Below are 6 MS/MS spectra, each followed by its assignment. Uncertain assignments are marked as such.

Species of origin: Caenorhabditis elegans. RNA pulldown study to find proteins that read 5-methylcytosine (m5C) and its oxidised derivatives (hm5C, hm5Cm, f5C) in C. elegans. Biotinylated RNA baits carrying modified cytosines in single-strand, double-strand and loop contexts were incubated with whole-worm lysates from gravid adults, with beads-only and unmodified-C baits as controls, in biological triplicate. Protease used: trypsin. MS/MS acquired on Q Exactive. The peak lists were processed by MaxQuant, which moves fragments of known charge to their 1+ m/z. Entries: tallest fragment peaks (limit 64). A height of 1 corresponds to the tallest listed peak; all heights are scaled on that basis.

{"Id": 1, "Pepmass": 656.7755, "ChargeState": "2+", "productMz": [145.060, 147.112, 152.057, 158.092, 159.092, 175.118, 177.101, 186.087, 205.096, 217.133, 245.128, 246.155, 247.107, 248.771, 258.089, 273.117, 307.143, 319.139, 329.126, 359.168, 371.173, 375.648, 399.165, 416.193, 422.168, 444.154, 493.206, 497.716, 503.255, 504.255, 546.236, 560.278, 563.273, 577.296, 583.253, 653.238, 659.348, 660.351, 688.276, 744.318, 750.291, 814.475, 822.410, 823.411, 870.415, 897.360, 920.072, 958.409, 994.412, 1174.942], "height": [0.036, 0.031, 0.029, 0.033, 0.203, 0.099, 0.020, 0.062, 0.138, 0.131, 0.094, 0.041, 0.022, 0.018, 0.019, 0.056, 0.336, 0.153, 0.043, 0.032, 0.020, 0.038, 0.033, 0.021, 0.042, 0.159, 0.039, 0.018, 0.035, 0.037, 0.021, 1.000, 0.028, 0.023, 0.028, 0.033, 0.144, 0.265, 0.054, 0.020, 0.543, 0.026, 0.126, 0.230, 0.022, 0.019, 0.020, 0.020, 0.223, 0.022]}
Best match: FGNPFPC[+57.0215]AN[+0.9840]C[+57.0215]K - very high
Formula: C57H81N15O17S2
Fragment annotation: 750.291 y6, 307.143 y2, 994.412 y8, 444.154 internal PC[+57.0215]AN[+0.9840], 319.139 b3, 205.096 b2, 688.276 internal PFPC[+57.0215]AN[+0.9840], 329.126 internal PC[+57.0215]A, 422.168 y3, 493.206 y4, 375.648 y6(2+), 399.165 b4-17, 653.238 y5, 359.168 internal NPF, 147.112 y1, 416.193 b4, 546.236 b5-17, 177.101 a2, 897.360 y7

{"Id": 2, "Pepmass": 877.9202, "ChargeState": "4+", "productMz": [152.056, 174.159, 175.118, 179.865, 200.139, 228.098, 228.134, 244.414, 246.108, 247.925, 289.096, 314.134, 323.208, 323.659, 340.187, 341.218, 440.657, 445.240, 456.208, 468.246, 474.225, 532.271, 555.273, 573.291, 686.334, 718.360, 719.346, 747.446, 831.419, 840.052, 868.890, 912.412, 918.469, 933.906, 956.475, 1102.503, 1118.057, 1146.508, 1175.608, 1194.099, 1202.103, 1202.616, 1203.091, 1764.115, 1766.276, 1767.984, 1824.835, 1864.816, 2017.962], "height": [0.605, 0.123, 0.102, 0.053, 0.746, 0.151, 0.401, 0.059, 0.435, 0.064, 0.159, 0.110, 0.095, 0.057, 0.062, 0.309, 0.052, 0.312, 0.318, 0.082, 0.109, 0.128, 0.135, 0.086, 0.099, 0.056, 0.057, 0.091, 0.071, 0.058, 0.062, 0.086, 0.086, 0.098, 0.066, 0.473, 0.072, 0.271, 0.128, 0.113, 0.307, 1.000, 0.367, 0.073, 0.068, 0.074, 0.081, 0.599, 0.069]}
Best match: SGTLDVMC[+57.0215]QNPANAIIHTGHTN[+0.9840]GTVSLWSPNSK - moderate / SGTLDVMC[+57.0215]QNPAN[+0.9840]AIIHTGHTNGTVSLWSPNSK - very low
Fragment annotation, taking the likeliest candidate: 246.108 b3, 456.208 b5-18, 445.240 y4, 1202.103 y23(2+), 228.098 b3-18, 555.273 b6-18, 532.271 y5, 1175.608 y11, 474.225 b5, 573.291 b6, 918.469 y8, 1118.057 y21(2+), 831.419 y7, 718.360 y6

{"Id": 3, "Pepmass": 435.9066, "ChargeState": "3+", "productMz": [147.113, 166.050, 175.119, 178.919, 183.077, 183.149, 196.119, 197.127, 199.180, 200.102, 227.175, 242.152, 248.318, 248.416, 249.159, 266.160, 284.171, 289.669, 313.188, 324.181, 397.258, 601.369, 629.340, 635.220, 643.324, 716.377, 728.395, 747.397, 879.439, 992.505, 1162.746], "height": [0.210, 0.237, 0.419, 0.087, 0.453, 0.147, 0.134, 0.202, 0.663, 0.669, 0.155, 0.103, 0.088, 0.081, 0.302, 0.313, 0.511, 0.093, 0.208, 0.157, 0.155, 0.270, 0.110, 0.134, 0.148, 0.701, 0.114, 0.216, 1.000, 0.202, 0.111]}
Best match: AQLLYSTMLHK as its M+1 isotope - very high
Formula: C59H97N15O16S
Fragment annotation: 879.439 y7, 716.377 y6, 200.102 b2, 199.180 internal LL-28, 284.171 y2, 183.077 b2-17, 266.160 y2-18, 147.113 y1, 313.188 b3, 227.175 internal LL, 397.258 y3, 629.340 y5, 242.152 internal QL

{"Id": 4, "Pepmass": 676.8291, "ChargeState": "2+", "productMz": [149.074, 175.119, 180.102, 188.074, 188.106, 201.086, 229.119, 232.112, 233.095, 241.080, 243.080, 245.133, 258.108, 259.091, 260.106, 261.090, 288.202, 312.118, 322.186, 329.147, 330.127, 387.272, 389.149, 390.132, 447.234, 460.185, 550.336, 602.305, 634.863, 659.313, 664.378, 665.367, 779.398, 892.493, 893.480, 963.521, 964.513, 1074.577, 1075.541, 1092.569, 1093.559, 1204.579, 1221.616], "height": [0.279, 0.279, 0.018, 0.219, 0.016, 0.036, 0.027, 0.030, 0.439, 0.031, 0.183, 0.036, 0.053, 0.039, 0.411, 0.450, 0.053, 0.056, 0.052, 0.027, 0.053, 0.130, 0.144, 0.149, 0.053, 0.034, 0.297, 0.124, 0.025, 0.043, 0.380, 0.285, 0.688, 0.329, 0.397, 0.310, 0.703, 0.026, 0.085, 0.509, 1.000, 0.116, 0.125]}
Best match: unidentified

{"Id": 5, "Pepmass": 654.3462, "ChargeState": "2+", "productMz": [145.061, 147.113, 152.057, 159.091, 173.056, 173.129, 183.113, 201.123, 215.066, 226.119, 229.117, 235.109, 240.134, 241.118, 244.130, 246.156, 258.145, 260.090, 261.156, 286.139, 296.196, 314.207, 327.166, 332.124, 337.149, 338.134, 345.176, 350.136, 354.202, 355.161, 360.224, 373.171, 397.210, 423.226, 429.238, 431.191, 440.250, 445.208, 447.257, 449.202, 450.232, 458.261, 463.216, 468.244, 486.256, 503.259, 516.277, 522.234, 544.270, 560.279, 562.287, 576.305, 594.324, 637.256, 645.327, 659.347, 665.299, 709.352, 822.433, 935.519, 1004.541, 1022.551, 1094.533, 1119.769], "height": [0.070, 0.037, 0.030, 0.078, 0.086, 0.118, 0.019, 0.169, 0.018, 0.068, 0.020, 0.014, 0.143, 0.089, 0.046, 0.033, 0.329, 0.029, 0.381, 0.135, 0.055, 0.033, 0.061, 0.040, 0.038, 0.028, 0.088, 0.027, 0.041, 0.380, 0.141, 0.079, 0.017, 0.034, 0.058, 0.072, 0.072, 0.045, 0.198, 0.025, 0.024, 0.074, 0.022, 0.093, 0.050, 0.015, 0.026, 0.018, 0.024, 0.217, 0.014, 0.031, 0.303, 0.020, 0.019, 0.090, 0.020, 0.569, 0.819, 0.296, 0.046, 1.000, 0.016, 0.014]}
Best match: N[+0.9840]GISLIDFSVNK - very high
Formula: C58H94N14O20
Fragment annotation: 1022.551 y9, 822.433 y7, 709.352 y6, 261.156 y2, 355.161 b4-18, 258.145 a3, 594.324 y5, 935.519 y8, 447.257 y4, 201.123 internal IS, 360.224 y3, 286.139 b3, 173.129 internal IS-28, 468.244 b5-18, 345.176 a4, 173.056 b2, 373.171 b4, 458.261 a5, 145.061 a2, 296.196 internal ISL-18, 486.256 b5, 244.130 y2-17, 1004.541 y9-18, 332.124 internal DFS-18, 147.113 y1, 314.207 internal ISL, 350.136 internal DFS, 449.202 internal DFSV, 463.216 internal IDFS, 229.117 internal ID, 183.113 internal IS-18, 235.109 internal FS

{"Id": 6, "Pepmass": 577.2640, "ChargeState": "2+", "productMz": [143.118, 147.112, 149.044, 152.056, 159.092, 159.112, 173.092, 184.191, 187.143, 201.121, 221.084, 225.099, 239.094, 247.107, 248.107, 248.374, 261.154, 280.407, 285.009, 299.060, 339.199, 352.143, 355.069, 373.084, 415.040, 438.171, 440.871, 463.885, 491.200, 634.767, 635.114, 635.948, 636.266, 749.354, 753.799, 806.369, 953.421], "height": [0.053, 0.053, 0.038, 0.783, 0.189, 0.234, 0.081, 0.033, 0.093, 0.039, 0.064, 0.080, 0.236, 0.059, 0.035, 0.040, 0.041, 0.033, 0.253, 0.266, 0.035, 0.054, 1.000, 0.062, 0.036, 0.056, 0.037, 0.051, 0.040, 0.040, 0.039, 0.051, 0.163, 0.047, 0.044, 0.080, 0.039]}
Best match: EAFGIMDQ[+0.9840]NK - moderate / EAFGIMDQN[+0.9840]K - very low
Fragment annotation, taking the likeliest candidate: 636.266 y5, 173.092 a2, 806.369 y7, 147.112 y1, 749.354 y6, 261.154 y2, 953.421 y8